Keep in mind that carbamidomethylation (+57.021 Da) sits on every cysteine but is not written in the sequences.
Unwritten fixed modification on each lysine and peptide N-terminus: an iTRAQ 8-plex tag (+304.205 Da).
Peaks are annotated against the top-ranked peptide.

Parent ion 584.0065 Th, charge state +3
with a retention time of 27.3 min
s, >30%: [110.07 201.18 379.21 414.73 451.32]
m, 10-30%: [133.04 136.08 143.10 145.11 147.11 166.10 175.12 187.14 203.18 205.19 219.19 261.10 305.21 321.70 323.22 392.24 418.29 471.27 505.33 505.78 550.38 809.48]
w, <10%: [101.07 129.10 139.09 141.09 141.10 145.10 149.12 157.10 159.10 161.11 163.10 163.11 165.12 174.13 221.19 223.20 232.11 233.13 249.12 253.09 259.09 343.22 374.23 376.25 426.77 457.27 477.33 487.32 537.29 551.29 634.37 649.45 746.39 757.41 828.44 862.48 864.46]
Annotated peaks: 451.32: y1 +K | 550.38: y2 +V | 649.45: y3 +V | 809.48: y4 +C | 392.24: b1 +S | 505.33: b2 +L | 321.70: b3^2 +H | 757.41: b4 +D | 379.21: b4^2 | 828.44: b5 +A | 414.73: b5^2 | 471.27: b6^2 +L | 551.29: b7^2 +C | 487.32: b2-18 | 477.33: a2 | 253.09: int(HD) | 110.07: H immonium | 133.04: C(cam) immonium | 305.21: tag ion
Shortlist:
1. SLHDALCVVK 0.99
Chemical formula: C63[13C]14H132N20[15N]2O21S; Theoretical neutral mass: 1749.0068 Da; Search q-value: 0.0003; Precursor neutral mass: 1748.998 Da; Order not shown by the fragments: none

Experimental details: Protease used: trypsin. Instrument = Q Exactive.